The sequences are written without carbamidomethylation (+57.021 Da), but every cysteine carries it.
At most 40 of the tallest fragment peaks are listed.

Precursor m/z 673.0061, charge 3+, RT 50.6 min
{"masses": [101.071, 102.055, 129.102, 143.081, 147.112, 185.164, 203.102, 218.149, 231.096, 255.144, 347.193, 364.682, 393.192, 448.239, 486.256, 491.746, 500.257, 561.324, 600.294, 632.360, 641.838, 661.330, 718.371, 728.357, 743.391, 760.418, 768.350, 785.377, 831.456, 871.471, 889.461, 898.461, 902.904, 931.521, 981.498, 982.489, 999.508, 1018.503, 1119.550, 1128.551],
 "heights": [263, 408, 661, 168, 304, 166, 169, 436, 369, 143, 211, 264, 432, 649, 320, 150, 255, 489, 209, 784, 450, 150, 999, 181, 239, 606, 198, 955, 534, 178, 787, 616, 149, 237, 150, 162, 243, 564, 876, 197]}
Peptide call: KEEVNQGLTEEQALTEAK
Reliability: near certain, 99%
Mods: none | Matched intensity: 79% | Cleavages seen: 14 of 17 | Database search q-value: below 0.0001 | Residues the ladder does not order: K1-V4
Fragment matches:
immonium Q 101.07
immonium E 102.06
y1-H2O 129.10
y1 147.11
internal-TE-CO 203.10
y2 218.15
internal-TE 231.10
y3 347.19
b6 2+ 364.68
b7 2+ 393.19
y4 448.24
b4 486.26
b9-NH3 2+ 491.75
b9 2+ 500.26
y5 561.32
b5 600.29
y6 632.36
b6 728.36
y7-NH3 743.39
y7 760.42
b7-NH3 768.35
b7 785.38
y8 889.46
b8 898.46
b9-H2O 981.50
b9-NH3 982.49
b9 999.51
y9 1018.50
y10 1119.55
b10 1128.55

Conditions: Proteins were cut into peptides with trypsin. Fragmentation: HCD; instrument: Orbitrap Exploris 480.